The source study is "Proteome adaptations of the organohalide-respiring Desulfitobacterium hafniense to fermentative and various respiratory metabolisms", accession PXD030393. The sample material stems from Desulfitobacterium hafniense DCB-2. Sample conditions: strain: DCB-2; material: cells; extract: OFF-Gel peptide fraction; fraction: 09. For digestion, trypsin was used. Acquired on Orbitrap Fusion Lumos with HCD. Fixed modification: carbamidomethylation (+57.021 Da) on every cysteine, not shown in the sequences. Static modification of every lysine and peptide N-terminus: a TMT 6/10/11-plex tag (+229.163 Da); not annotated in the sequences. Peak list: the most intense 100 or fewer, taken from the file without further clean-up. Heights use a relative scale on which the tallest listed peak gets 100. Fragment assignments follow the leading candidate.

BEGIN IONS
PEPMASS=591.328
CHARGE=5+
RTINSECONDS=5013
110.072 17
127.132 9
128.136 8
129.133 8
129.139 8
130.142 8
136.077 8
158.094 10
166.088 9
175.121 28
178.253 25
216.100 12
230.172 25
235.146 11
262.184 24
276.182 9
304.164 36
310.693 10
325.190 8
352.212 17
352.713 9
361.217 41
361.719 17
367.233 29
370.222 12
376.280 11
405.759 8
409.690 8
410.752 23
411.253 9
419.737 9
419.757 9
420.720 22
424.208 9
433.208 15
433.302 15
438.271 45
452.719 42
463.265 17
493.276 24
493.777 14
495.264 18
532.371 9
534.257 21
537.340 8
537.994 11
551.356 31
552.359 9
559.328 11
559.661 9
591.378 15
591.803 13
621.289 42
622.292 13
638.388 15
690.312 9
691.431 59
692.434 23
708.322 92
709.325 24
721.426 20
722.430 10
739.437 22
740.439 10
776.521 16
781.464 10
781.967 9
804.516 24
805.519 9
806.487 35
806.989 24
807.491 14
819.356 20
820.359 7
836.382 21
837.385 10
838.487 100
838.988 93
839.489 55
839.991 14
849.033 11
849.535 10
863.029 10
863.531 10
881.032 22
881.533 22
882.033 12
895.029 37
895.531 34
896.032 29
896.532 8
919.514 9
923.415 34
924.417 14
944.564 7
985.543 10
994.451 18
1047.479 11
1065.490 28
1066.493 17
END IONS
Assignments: y(1) = 175.12, y(2) = 304.16, y(3) = 433.21, y(4) = 534.26, y(5) = 621.29, y(6) = 708.32, y(7) = 836.38, y(8) = 923.42, y(9) = 994.45, y(10) = 1065.49, b(1) = 367.23, b(2) = 438.27, b(3) = 551.36, b(3)++ = 276.18, b(4) = 638.39, b(5) = 739.44, b(5)++ = 370.22, b(6)++ = 419.76, b(7) = 985.54, b(7)++ = 493.28, b(12)++ = 781.46, b(13)++ = 838.49, b(13)+++ = 559.33, b(14)++ = 895.03, b(15)++ = 944.56, y(1)-NH3 = 158.09, y(6)-H2O = 690.31, y(7)-NH3 = 819.36, y(7)-H2O++ = 409.69, y(10)-H2O = 1047.48, b(4)-H2O++ = 310.69, b(5)-H2O = 721.43, b(5)-H2O++ = 361.22, b(6)-H2O++ = 410.75, SQ internal = 216.10, PIN internal = 325.19, PLRPIN internal = 691.43, H immonium = 110.07, tag ion = 230.17, tag reporter = 127.13, tag reporter = 128.14, tag reporter = 129.13, tag reporter = 129.14, tag reporter = 130.14, b(5)-H2O++ 13C = 361.72, b(6)-H2O++ 13C = 411.25, b(7)++ 13C = 493.78, b(3) 13C = 552.36, b(13)+++ 13C = 559.66, y(5) 13C = 622.29, PLRPIN internal 13C = 692.43, y(6) 13C = 709.33, b(5)-H2O 13C = 722.43, b(5) 13C = 740.44, b(12)++ 13C = 781.97, y(7)-NH3 13C = 820.36, y(7) 13C = 837.39, b(13)++ 13C = 838.99, b(13)++ 13C2 = 839.49, b(13)++ 13C3 = 839.99, b(14)++ 13C = 895.53, b(14)++ 13C2 = 896.03, b(14)++ 13C3 = 896.53, y(8) 13C = 924.42, y(10) 13C = 1066.49
First choice: HAISTVM[Oxidation]PLRPINLVAASQSSTEER
Estimated confidence: confident, 99%
Modifications: oxidation on M7; Backbone bonds with an ion: 20 of 24; Neutral mass: 2951.604 Da; Order not shown by the fragments: P8-I12